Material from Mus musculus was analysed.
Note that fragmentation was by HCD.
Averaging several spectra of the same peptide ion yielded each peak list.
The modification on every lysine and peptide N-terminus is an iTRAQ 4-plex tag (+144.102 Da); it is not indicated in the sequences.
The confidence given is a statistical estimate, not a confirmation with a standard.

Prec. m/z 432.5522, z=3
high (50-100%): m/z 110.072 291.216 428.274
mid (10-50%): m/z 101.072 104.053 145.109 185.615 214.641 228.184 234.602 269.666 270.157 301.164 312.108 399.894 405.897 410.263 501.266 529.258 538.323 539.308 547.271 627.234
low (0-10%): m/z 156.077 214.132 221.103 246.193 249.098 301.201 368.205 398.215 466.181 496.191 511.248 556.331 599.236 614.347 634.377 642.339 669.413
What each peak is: y1 = 291.22; y2 = 428.27; y2++ = 214.64; y3 = 556.33; y4 = 669.41; b1 = 312.11; b3 = 496.19; b4 = 627.23; y2-H2O = 410.26; y3-H2O = 538.32; y3-NH3 = 539.31; y3-NH3++ = 270.16; b2-H3PO4 = 301.16; b3-H3PO4 = 398.22; b4-H3PO4 = 529.26; b5-H3PO4 = 642.34; a4 = 599.24; precursor-H3PO4+++ = 399.89; immonium Q = 101.07; immonium M = 104.05; immonium H = 110.07; cleaved tag = 145.11
Rank 1: S[Phospho]SPMLQHK, medium; SS[Phospho]PMLQHK, very low
The site of the modification is ambiguous.
From protein: Girdin (Ccdc88a, Q5SNZ0)
Organism: Mus musculus